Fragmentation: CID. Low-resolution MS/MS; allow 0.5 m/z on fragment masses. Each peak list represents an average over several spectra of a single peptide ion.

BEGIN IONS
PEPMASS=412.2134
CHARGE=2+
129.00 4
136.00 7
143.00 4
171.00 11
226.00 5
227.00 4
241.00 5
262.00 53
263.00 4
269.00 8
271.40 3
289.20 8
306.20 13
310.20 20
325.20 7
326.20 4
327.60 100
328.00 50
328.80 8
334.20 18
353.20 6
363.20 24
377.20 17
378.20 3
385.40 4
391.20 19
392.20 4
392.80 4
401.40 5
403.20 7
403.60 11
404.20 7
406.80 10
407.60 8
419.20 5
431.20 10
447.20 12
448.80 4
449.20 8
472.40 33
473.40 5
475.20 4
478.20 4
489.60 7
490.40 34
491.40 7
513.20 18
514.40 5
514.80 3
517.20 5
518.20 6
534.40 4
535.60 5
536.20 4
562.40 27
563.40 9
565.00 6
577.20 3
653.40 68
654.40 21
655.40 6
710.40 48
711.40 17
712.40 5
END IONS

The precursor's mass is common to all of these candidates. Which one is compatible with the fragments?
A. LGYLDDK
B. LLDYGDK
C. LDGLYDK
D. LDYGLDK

Selected: A, LGYLDDK.

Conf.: probable, 95%
Peak assignments:
| m/z | ion |
|---|---|
| 262.00 | y2 |
| 377.20 | y3 |
| 490.40 | y4 |
| 653.40 | y5 |
| 327.60 | y5²⁺ |
| 710.40 | y6 |
| 171.00 | b2 |
| 334.20 | b3 |
| 447.20 | b4 |
| 562.40 | b5 |
| 306.20 | a3 |
| 136.00 | immonium Y |
| 378.20 | y3 M+1 |
| 491.40 | y4 M+1 |
| 563.40 | b5 M+1 |
| 654.40 | y5 M+1 |
| 711.40 | y6 M+1 |